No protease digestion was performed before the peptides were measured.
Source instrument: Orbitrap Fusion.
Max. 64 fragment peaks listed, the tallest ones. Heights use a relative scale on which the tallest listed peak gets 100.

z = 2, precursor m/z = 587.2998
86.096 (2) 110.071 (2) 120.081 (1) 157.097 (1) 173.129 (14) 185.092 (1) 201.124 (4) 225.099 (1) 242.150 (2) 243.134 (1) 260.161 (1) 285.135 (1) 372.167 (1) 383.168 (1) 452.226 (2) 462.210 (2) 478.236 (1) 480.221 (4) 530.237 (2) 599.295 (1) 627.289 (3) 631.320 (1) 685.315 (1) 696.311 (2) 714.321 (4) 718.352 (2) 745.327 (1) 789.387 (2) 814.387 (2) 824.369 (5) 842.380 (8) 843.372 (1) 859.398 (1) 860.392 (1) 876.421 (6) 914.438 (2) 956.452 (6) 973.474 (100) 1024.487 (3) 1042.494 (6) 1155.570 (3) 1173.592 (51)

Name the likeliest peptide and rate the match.
SLPSASHFSQL
Estimated confidence: very strong
Also possible: none

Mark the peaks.
86.096	immonium L/I
110.071	immonium H
120.081	immonium F
157.097	int(PS-CO)
173.129	a2
185.092	int(PS)
201.124	b2
225.099	int(SH)
242.150	y2-H2O
243.134	y2-NH3
260.161	y2
285.135	int(HF)
372.167	int(SHF)
383.168	int(SASH)
478.236	y9-H2O^2+
480.221	int(PSASH)
627.289	int(PSASHF)
631.320	y5
718.352	y6
789.387	y7
859.398	y8-NH3
876.421	y8
914.438	b9
956.452	y9-NH3
973.474	y9
1024.487	b10-H2O
1042.494	b10
1173.592	precursor

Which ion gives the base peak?
mz=973.474; ion=y9; description=the last 9 residues (PSASHFSQL), charge 1+

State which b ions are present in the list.
b2, b9 and b10.

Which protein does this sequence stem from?
Protein PRRC2C (PRRC2C, Q9Y520), residues 2351 to 2361.

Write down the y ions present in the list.
y2, y5, y6, y7, y8 and y9.